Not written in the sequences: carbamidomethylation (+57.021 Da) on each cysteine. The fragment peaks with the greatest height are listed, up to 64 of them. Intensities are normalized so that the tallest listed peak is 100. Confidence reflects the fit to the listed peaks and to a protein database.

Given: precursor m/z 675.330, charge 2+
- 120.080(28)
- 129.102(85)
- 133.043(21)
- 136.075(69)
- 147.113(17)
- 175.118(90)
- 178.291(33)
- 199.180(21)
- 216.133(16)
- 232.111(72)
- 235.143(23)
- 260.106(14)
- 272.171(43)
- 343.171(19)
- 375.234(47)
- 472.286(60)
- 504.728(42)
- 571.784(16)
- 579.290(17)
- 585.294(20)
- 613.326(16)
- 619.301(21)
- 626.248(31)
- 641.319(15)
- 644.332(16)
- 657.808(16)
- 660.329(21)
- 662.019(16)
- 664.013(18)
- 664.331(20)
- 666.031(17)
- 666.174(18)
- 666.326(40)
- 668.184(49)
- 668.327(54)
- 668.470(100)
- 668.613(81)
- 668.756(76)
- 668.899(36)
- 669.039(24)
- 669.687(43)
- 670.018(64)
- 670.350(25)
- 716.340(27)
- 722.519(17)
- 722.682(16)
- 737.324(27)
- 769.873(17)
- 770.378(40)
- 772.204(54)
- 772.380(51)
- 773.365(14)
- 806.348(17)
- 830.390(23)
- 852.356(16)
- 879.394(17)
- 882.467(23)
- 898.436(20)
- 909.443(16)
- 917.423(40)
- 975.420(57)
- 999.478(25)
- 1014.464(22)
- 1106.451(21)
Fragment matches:
| m/z | ion |
|---|---|
| 175.118 | y1 +R |
| 375.234 | y3 +TV |
| 737.324 | y6 +SCD |
| 852.356 | y7 +D |
| 504.728 | y8++ +R |
| 613.326 | b5 |
| 975.420 | b8 +SCD |
| 1106.451 | y9-NH3 |
| 199.180 | a2 |
| 666.326 | parent-H2O++ |
| 133.043 | imm C(cam) |
Proposed peptide: LLDRDSCDTVR
Confidence: 99%
Alternative assignments: none
Mods: only the fixed ones
Matched intensity: 19%
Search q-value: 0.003
Species: Mus musculus
Neutral mass: 1348.645 Da

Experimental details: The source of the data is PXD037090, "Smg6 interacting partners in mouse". The sample was prepared from Mus musculus. Conditions of this sample: material: chromatoid body from testis; genotype: Smg6 germ-cell conditional knockout (Ngn3-Cre); extract: DDX4 immunoprecipitation (chromatoid body isolation). Peptides were generated by digestion with trypsin. The peptide ions were fragmented by HCD; the mass spectrometer was LTQ Orbitrap Elite.